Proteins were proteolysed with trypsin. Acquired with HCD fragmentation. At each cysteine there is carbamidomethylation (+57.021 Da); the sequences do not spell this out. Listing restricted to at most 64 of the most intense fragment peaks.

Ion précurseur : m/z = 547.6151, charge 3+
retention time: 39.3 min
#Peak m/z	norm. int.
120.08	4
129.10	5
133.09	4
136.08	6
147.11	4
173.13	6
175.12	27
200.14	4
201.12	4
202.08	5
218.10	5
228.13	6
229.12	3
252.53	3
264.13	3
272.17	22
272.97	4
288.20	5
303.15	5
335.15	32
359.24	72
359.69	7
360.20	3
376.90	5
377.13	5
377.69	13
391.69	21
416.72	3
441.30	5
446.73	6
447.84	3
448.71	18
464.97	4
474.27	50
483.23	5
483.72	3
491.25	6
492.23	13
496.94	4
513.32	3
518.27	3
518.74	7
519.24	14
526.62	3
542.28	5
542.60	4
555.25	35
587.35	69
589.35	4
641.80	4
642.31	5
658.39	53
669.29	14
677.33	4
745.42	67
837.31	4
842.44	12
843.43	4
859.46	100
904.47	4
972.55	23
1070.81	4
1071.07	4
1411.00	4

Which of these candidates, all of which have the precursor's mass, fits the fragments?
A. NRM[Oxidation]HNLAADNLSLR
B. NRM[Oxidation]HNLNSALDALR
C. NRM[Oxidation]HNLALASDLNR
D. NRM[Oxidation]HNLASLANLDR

B: NRM[Oxidation]HNLNSALDALR. Matched ions (b and y): 9 for A, 17 for B, 7 for C and 7 for D.

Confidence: 99%
Fragment ions: 175.12: y1 | 288.20: y2 | 359.24: y3 | 474.27: y4 | 587.35: y5 | 658.39: y6 | 745.42: y7 | 859.46: y8 | 972.55: y9 | 555.25: b4 | 669.29: b5 | 335.15: b5(2+) | 391.69: b6(2+) | 448.71: b7(2+) | 492.23: b8(2+) | 641.80: b11(2+) | 677.33: b12(2+) | 842.44: y8-NH3 | 491.25: b4-CH4SO | 483.23: b8-H2O(2+) | 518.74: b9-H2O(2+) | 200.14: internal NL-CO | 201.12: internal LD-CO | 202.08: internal NS | 228.13: internal NL | 229.12: internal LD | 642.31: b11(2+) 13C